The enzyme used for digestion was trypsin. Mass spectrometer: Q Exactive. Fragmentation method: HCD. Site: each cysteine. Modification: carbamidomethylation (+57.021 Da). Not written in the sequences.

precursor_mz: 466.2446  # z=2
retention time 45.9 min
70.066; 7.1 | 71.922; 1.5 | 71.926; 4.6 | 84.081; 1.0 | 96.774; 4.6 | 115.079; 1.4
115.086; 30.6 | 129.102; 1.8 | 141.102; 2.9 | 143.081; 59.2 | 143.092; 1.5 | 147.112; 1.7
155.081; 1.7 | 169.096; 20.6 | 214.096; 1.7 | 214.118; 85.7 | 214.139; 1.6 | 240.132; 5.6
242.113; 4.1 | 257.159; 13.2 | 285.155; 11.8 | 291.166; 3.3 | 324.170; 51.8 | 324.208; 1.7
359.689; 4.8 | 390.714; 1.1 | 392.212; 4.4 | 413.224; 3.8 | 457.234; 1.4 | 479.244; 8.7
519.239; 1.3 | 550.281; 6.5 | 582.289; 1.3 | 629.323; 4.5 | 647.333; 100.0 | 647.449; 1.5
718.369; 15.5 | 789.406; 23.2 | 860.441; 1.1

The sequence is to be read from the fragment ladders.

From precursor m/z 466.2446 and charge 2+, the neutral mass comes to 930.475 Da.

Starting from water plus a proton (19.018), the y series reads from the C-terminus:
y1 147.112: +128.094 = K
y3 291.166: +144.054 = tentatively G + S, order unknown
y4 392.212: +101.046 = T
y5 479.244: +87.032 = S
y6 550.281: +71.037 = A
y7 647.333: +97.052 = P
y8 718.369: +71.036 = A
y9 789.406: +71.037 = A
y10 860.441: +71.035 = A
Intact peptide (MH+) less the final y ion: 71.04 = A

b series from the N-terminal end, starting value H+ (1.007):
b2 143.081: +142.074 = a mass that would fit A + A
b3 214.118: +71.037 = A
b4 285.155: +71.037 = A

Reading, N- to C-terminus: AAAAPAST<gap 144.054>K (unresolved stretches are given as masses).

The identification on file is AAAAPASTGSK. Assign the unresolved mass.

144.054 Da is GS, whose residues add up to 144.053.
Whole peptide: calculated 930.477 Da, measured 930.475.

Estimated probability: 99%
Annotation:
imm(P): 70.066
imm(K-NH3): 84.081
a2: 115.086
y1-H2O: 129.102
internal-AP-CO: 141.102
b2: 143.081
y1: 147.112
internal-AP: 169.096
b3: 214.118
internal-AAP: 240.132
a4: 257.159
b4: 285.155
y3: 291.166
y7++: 324.170
y8++: 359.689
y4: 392.212
parent-H2O++: 457.234
y5: 479.244
y6: 550.281
y7-H2O: 629.323
y7: 647.333
y8: 718.369
y9: 789.406
y10: 860.441